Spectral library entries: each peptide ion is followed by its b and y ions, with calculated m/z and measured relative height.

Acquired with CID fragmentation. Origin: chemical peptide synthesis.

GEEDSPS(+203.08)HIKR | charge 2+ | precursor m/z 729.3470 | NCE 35
    (303.214,14) y(2)
    (416.298,12) y(3)
    (431.141,20) b(4)
    (470.764,37) y(6)(2+)
    (514.280,61) y(7)(2+)
    (518.173,48) b(5)
    (553.357,22) y(4)
    (571.794,22) y(8)(2+)
    (578.244,17) b(9)(2+)
    (615.226,19) b(6)
    (636.315,100) y(9)(2+)
    (700.836,8) y(10)(2+)
    (940.521,79) y(6)
    (1027.553,32) y(7)
    (1155.480,6) b(9)
    (1283.575,34) b(10)

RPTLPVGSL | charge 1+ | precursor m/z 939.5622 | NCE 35
    (355.209,3) b(3)
    (375.224,4) y(4)
    (468.293,12) b(4)
    (472.277,35) y(5)
    (565.346,4) b(5)
    (585.361,10) y(6)
    (664.414,6) b(6)
    (686.408,1) y(7)
    (721.436,18) b(7)
    (783.461,17) y(8)
    (808.468,100) b(8)

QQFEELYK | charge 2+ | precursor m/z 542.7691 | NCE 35
    (276.655,33) y(4)(2+)
    (310.176,44) y(2)
    (414.711,22) y(6)(2+)
    (423.260,56) y(3)
    (552.303,100) y(4)
    (681.345,67) y(5)
    (828.414,100) y(6)